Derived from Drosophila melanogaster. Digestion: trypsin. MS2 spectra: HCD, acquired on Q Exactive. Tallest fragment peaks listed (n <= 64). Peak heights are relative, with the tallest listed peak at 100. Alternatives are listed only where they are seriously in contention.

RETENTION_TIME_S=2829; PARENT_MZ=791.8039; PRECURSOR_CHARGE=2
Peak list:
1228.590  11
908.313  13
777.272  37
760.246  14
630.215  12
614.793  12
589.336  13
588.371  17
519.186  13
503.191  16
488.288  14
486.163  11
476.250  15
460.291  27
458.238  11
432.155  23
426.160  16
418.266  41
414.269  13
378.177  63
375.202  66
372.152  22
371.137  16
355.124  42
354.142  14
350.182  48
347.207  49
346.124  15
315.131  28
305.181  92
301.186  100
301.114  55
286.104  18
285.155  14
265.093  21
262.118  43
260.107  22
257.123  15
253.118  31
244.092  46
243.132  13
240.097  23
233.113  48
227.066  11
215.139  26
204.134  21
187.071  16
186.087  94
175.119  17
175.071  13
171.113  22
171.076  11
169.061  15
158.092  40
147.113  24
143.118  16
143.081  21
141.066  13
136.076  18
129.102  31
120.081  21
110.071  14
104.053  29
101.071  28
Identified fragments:
233.113 y2 +VD
186.087 b2 +NA
301.114 b3 +D
432.155 b4 +M
519.186 b5 +S
777.272 b7 +EE
908.313 b8 +M
169.061 b2-NH3
630.215 b6-H2O
760.246 b7-NH3
158.092 a2
315.131 internal QDA
346.124 internal SEE
372.152 internal QQD
503.191 internal MQQD
101.071 imm. Q
104.053 imm. M
Proposed peptides:
- NADMSEEMQQDAVD: 99%
Chemical formula: C60H95N17O29S2 | Share of listed intensity explained: 29% | Specificity: one end was not made by the enzyme | Order taken from the database: N1-A2, Q9-A12, V13-D14